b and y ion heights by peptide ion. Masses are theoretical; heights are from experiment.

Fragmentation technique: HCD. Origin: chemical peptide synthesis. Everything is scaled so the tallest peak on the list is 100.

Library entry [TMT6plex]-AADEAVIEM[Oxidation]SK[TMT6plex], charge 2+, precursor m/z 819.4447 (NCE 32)
301.207	35 = b1
372.244	22 = b2
376.276	28 = y1
463.308	27 = y2
487.271	100 = b3
610.343	12 = y3
616.314	40 = b4
687.351	58 = b5
739.386	17 = y4
786.419	78 = b6
852.470	17 = y5
899.504	49 = b7
951.538	8 = y6
1022.575	7 = y7
1028.546	39 = b8
1151.618	17 = y8
1175.582	4 = b9
1262.614	2 = b10
1266.645	6 = y9
1337.682	7 = y10

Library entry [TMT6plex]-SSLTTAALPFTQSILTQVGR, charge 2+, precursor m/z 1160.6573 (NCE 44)
175.119	30 = y1
232.140	12 = y2
317.202	56 = b1
331.209	11 = y3
404.234	100 = b2
459.267	13 = y4
517.318	64 = b3
560.315	15 = y5
618.366	66 = b4
673.399	15 = y6
719.414	84 = b5
786.483	8 = y7
790.451	95 = b6
861.488	99 = b7
873.515	12 = y8
974.572	39 = b8
1001.574	9 = y9
1002.560	3 = y19^2
1102.621	9 = y10
1249.690	6 = y11
1346.743	47 = y12
1459.827	9 = y13
1530.864	9 = y14
1601.901	8 = y15
1702.949	5 = y16
1803.996	2 = y17

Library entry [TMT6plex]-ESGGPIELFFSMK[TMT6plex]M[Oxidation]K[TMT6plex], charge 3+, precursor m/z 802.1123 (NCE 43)
359.213	49 = b1
376.276	38 = y1
446.245	23 = b2
503.266	21 = b3
506.308	1 = y4^2
560.288	100 = b4
657.341	11 = b5
770.425	33 = b6
899.467	65 = b7
941.513	4 = b13^2
1012.551	21 = b8
1159.620	11 = b9
1306.688	5 = b10
1393.720	2 = b11
1524.761	1 = b12

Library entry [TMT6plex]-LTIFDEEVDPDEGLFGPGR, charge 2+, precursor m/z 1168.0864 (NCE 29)
175.119	2 = y1
329.193	3 = y3
343.254	15 = b1
386.215	5 = y4
444.302	14 = b2
533.283	3 = y5
557.386	15 = b3
703.389	11 = y7
819.481	25 = b5
832.431	28 = y8
948.524	7 = b6
1044.511	100 = y10
1077.567	10 = b7
1176.635	9 = b8
1258.606	4 = y12
1291.662	64 = b9
1387.649	3 = y13
1503.742	8 = b11
1516.691	10 = y14
1631.718	4 = y15
1778.787	5 = y16
1802.890	1 = b14
1891.871	2 = y17
1992.919	3 = y18

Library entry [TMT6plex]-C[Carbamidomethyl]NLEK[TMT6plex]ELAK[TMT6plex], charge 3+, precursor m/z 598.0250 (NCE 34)
376.276	46 = y1
390.201	28 = b1
447.313	50 = y2
504.244	18 = b2
523.852	85 = y5^2
552.318	39 = b5^2
560.397	38 = y3
588.374	34 = y6^2
616.839	100 = b6^2
617.328	57 = b3
644.916	24 = y7^2
673.381	48 = b7^2
689.440	21 = y4
701.937	52 = y8^2
708.900	30 = b8^2
746.370	31 = b4

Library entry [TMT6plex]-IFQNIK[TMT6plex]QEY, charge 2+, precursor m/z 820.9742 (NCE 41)
182.081	5 = y1
343.254	89 = b1
490.323	52 = b2
601.887	14 = b6^2
618.381	60 = b3
665.916	6 = b7^2
730.437	7 = b8^2
732.424	100 = b4
796.440	43 = y4
845.508	30 = b5
909.524	13 = y5
1023.567	13 = y6
1151.626	7 = y7
1298.694	17 = y8

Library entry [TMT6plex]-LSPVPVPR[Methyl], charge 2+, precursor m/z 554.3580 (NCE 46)
189.135	41 = y1
286.187	30 = y2
343.254	59 = b1
385.256	3 = y3
430.286	97 = b2
482.309	27 = y4
527.339	10 = b3
581.377	3 = y5
626.407	100 = b4
678.430	15 = y6
723.460	3 = b5
765.462	12 = y7
822.529	4 = b6

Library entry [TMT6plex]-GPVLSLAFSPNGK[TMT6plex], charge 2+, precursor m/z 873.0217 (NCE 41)
287.192	58 = b1
376.276	37 = y1
384.244	18 = b2
433.297	38 = y2
483.313	84 = b3
547.340	11 = y3
596.397	64 = b4
644.393	100 = y4
683.429	76 = b5
731.425	47 = y5
796.513	44 = b6
867.550	49 = b7
878.493	21 = y6
949.530	17 = y7
1014.619	17 = b8
1062.615	7 = y8
1101.651	10 = b9
1149.646	10 = y9
1262.731	3 = y10

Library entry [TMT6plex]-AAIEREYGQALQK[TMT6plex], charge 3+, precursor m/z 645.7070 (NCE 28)
301.207	34 = b1
372.244	21 = b2
376.276	100 = y1
385.740	17 = b5^2
450.261	14 = b6^2
485.328	22 = b3
504.334	78 = y2
531.793	6 = b7^2
560.303	12 = b8^2
614.371	40 = b4
617.418	51 = y3
659.851	38 = b10^2
661.375	36 = y9^2
688.456	38 = y4
716.393	36 = b11^2
725.896	8 = y10^2
780.423	27 = b12^2
782.438	14 = y11^2
817.957	42 = y12^2
873.536	28 = y6
1036.599	18 = y7
1165.641	8 = y8
1247.658	14 = b9
1318.695	12 = b10

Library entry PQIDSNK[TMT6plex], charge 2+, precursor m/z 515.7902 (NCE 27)
226.119	97 = b2
339.203	28 = b3
376.276	14 = y1
454.230	16 = b4
467.264	11 = y6^2
490.319	15 = y2
541.262	5 = b5
577.351	37 = y3
692.378	66 = y4
805.462	100 = y5